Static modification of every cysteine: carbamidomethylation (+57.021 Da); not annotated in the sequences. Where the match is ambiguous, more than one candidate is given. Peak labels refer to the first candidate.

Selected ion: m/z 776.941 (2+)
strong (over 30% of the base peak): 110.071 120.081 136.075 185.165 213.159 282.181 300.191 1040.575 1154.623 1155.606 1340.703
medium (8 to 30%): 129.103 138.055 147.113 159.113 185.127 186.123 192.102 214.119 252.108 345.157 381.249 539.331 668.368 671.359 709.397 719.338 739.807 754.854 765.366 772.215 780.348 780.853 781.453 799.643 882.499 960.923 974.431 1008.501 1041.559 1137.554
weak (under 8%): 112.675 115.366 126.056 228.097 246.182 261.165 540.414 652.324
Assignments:
110.071 → H immonium
129.103 → y1-H2O
147.113 → y1
185.165 → a2
186.123 → int. VN-CO
213.159 → b2
214.119 → int. VN
246.182 → y2
282.181 → b3-H2O
300.191 → b3
381.249 → b4-H2O
539.331 → y5
668.368 → y6
781.453 → y7
882.499 → y8
1040.575 → y10
1154.623 → y11
1340.703 → y13
Potential peptides:
1) IVSVNGTTIEGHVVK [0.99]
Modified residues: none | Explained intensity: 58% | Bonds covered: 10 of 14 | Precursor neutral mass: 1551.867 Da

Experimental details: Taxonomy: Homo sapiens. Recorded for this sample: material: cultured cells; method: SILAC triplex (light, medium, heavy), Q Exactive HCD DDA; mixed cell types: embryonic stem cells, embryonic stem cell-derived MSC, bone marrow-derived MSC; extract: chromatin-bound protein fraction; fraction: 8. MS2 fragmentation method: HCD.